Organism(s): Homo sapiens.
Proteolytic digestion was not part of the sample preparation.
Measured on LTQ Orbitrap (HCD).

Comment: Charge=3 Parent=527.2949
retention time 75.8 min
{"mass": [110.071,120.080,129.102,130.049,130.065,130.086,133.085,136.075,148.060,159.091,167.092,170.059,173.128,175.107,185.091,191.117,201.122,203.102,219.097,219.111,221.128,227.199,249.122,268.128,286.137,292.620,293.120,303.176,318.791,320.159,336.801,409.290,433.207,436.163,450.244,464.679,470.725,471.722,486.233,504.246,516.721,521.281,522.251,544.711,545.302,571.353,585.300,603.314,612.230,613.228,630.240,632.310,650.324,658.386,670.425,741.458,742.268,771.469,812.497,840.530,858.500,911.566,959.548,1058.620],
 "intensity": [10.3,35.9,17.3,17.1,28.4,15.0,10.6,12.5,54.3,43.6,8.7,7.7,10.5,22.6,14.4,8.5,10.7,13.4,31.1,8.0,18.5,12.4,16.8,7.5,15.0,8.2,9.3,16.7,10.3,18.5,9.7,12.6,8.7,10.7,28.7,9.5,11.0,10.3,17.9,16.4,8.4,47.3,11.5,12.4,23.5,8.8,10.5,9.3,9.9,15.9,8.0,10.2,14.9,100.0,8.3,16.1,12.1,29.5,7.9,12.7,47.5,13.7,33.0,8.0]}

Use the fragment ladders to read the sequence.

Precursor m/z 527.2949 at 3+ works out to 1578.863 Da neutral mass.

y ions, from the C-terminus, starting at water plus a proton (19.018):
y1 148.060: +129.042 = E
y2 219.097: +71.037 = A
y? 545.302: +326.205 = a stretch of undetermined residues
y? 658.386: +113.084 = L/I
y? 771.469: +113.083 = L/I
y? 858.500: +87.031 = S
y? 959.548: +101.048 = T
y? 1058.620: +99.072 = V
From the final y ion to the full peptide (MH+): 521.25 = a stretch of undetermined residues

b series (read from the N-terminus; start 1.007, a proton):
b2 203.102: +202.095 = a gap, perhaps A + M, or C + V, or T + T
b? 522.251: +319.149 = a gap, perhaps R + Y

What the steps support is (202.095 Da)(319.149 Da)VTSLL(326.205 Da)AE; they leave the rest open. Leu and Ile weigh the same, so both are written L.

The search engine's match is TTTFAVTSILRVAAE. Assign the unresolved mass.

TT accounts for the 202.095 gap (calc. 202.095).
TFA accounts for the 319.149 gap (calc. 319.153).
RVA accounts for the 326.205 gap (calc. 326.207).
Its calculated mass is 1578.862 Da, and the precursor gives 1578.863.

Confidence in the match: high
Interpreted peaks:
imm F: 120.080
y1-H2O: 130.049
y1: 148.060
int VT-CO: 173.128
a2: 175.107
b2-H2O: 185.091
int FA-CO: 191.117
int VT: 201.122
b2: 203.102
y2: 219.097
int FA: 219.111
int TF-CO: 221.128
int TF: 249.122
b3-H2O: 286.137
int TFA: 320.159
b4-H2O: 433.207
b5-H2O: 504.246
b5: 522.251
y5: 545.302
b6-H2O: 603.314
y6: 658.386
y7: 771.469
y8: 858.500
y9: 959.548
y10: 1058.620